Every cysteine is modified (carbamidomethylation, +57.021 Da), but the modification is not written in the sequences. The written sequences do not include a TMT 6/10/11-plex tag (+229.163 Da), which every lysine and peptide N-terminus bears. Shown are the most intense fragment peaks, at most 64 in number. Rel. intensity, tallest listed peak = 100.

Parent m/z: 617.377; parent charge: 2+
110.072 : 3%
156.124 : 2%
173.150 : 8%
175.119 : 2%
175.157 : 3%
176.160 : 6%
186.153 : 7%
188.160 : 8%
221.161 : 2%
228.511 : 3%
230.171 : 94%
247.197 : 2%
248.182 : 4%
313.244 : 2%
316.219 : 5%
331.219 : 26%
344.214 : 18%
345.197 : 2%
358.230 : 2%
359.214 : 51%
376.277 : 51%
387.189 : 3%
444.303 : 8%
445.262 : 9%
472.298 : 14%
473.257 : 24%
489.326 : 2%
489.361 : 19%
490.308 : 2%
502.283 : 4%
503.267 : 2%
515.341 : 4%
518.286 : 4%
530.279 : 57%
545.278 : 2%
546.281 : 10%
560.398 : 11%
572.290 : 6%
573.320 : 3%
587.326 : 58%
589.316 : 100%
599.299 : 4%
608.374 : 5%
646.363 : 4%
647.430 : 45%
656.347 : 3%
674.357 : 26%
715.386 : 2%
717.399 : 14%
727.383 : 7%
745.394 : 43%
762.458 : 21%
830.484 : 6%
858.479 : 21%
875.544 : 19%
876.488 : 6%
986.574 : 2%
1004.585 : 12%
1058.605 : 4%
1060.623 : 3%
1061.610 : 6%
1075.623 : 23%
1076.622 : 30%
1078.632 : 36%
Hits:
* EIDSAIK 0.99
Modifications: only the fixed ones | Calculated monoisotopic mass: 1232.7382 Da | Matched intensity: 56% | Cleavages seen: 6 of 6 | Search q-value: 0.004 | Neutral mass: 1232.739 Da | Residues whose order the peaks leave open: none
Explained peaks: 376.28: y1, 489.36: y2, 560.40: y3, 647.43: y4, 762.46: y5, 875.54: y6, 359.21: b1, 472.30: b2, 587.33: b3, 674.36: b4, 745.39: b5, 858.48: b6, 656.35: b4-H2O, 727.38: b5-H2O, 331.22: a1, 444.30: a2, 646.36: a4, 717.40: a5, 830.48: a6, 608.37: parent-H2O(2+), 387.19: int IDSA, 230.17: intact tag

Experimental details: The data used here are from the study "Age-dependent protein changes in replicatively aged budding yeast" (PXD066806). Sample species: Saccharomyces cerevisiae. The study asks which nuclear proteins change in abundance in the earliest stages of replicative aging in budding yeast. Nuclei from young daughter cells (about 0-2 generations) and moderately aged mother cells (about 6-7 generations) from mini-chemostat aging devices were compared by TMT proteomics, with 5 biological replicates per group multiplexed together. Nuclei isolated with a kit, bead-beaten in urea buffer, reduced, alkylated, methanol/chloroform precipitated, trypsin digested, C18 desalted, TMT labelled and pooled; nano C18 LC, 2 h gradient, Q Exactive HF-X, HCD MS2. Sample details: strain: BY4743 (diploid); material: isolated nuclei. Digested with trypsin.